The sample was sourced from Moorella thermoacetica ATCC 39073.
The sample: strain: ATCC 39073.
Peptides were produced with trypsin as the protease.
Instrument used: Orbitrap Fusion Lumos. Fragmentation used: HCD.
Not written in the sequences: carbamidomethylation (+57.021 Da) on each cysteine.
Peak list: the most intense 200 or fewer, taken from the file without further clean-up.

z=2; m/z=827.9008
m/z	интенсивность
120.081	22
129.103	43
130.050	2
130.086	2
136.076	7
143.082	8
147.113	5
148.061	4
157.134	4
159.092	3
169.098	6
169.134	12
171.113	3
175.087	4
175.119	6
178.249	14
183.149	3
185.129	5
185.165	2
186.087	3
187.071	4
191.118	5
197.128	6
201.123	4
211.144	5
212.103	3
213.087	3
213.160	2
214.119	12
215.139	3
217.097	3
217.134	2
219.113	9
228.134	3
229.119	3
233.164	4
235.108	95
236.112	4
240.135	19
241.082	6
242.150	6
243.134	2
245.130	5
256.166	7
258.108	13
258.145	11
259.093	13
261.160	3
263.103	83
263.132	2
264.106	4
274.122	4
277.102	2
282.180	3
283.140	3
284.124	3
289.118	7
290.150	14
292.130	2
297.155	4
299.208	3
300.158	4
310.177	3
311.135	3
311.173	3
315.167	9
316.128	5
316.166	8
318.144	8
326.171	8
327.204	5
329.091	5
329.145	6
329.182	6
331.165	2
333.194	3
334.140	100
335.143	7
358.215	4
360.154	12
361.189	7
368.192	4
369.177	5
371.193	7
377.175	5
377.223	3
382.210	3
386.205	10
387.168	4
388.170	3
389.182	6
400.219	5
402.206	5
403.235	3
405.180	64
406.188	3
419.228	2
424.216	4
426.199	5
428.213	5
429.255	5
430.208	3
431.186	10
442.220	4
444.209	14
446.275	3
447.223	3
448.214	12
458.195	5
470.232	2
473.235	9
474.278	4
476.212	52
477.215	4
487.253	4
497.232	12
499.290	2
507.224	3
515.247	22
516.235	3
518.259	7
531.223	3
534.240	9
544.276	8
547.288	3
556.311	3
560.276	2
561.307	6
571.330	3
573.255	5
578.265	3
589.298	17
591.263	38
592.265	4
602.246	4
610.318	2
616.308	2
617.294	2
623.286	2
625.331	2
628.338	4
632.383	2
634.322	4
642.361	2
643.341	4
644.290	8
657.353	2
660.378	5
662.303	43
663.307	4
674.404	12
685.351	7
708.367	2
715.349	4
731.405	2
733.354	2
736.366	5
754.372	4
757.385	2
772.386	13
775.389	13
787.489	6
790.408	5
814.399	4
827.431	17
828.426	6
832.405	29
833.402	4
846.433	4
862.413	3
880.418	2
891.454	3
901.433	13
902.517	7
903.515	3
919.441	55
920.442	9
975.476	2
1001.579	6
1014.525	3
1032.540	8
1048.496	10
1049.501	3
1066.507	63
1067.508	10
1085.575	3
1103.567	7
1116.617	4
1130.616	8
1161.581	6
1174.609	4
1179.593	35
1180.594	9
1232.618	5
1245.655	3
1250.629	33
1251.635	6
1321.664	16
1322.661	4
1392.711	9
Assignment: DFAAALFSGLAGEKEE [99%]
Theoretical neutral mass: 1653.7886 Da; Error: -0.9 ppm; Explained intensity: 63%; Bond coverage: 13 of 15; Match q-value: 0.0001; Precursor neutral mass: 1653.787 Da
Fragment ions:
120.08 Imm-F
130.05 y1-H2O
143.08 AA internal
148.06 y1
157.13 AL-CO internal
171.11 GL internal
185.13 AL internal
187.07 GE internal
191.12 FA-CO internal
214.12 AAA internal
219.11 FA internal
233.16 LF-CO internal
235.11 a2
236.11 a2 M+1
240.14 EK-H2O internal
242.15 GLA internal
256.17 AAL internal
258.11 AGE internal
258.15 EK internal
259.09 y2-H2O
261.16 LF internal
263.10 b2
264.11 b2 M+1
274.12 FSG-H2O internal
277.10 y2
290.15 FAA internal
292.13 FSG internal
297.16 GEK-H2O internal
315.17 GEK internal
316.13 b3-H2O
327.20 AAAL internal
329.18 SGLA internal
334.14 b3
335.14 b3 M+1
361.19 FAAA internal
371.19 LAGE internal
386.21 AGEK internal
387.17 b4-H2O
403.24 AALF internal
405.18 b4
419.23 ALFS internal
444.21 GEKE internal
476.21 b5
477.22 b5 M+1
516.24 y4-H2O
534.24 y4
561.31 a6
573.26 y5-H2O
589.30 b6
591.26 y5
592.27 y5 M+1
644.29 y6-H2O
662.30 y6
663.31 y6 M+1
736.37 b7
754.37 b15++
775.39 y7
814.40 y8-H2O
832.41 y8
833.40 y8 M+1
862.41 b9-H2O
880.42 b9
901.43 y9-H2O
919.44 y9
920.44 y9 M+1
1048.50 y10-H2O
1049.50 y10-H2O M+1
1066.51 y10
1067.51 y10 M+1
1103.57 b12-H2O
1161.58 y11-H2O
1179.59 y11
1180.59 y11 M+1
1321.66 y13
1322.66 y13 M+1
1392.71 y14